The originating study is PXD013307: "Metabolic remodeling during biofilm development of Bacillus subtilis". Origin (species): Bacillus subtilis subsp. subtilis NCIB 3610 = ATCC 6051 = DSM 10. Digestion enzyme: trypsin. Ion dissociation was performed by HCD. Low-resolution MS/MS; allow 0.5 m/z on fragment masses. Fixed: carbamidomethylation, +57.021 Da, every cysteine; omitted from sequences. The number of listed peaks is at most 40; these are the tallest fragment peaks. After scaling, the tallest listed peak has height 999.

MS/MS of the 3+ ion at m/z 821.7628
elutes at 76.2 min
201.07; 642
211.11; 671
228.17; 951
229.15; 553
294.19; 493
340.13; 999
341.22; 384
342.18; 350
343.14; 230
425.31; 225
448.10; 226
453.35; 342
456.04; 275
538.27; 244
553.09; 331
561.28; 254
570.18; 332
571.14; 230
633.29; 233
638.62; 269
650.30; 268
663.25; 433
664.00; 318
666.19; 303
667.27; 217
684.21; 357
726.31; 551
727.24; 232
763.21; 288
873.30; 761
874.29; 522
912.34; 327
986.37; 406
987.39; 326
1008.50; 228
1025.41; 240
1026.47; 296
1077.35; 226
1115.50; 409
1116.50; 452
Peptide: DILNNINDILPLEIFSTEDFK, 99%
PTMs: none | Molecular formula: C112H175N25O37 | Theoretical neutral mass: 2462.2581 Da | Mass error: +3.4 ppm | Share of listed intensity explained: 48% | Bond coverage: 10 of 20 | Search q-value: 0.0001 | Protein's organism: Bacillus subtilis | Order not fixed by the main ion series: D1-N4, N5-D8, P11-L12, S16-T17, E18-D19, F20-K21
Annotated peaks: 294.19 -> y2, 538.27 -> y4, 726.31 -> y6, 873.30 -> y7, 986.37 -> y8, 1115.50 -> y9, 663.25 -> y11++, 456.04 -> b4, 912.34 -> b8, 1025.41 -> b9, 211.11 -> b2-H2O, 1008.50 -> b9-NH3, 201.07 -> a2, 561.28 -> b10-H2O++ or b10-NH3++, 570.18 -> b5 or b10++, 727.24 -> y6 isotope, 874.29 -> y7 isotope, 987.39 -> y8 isotope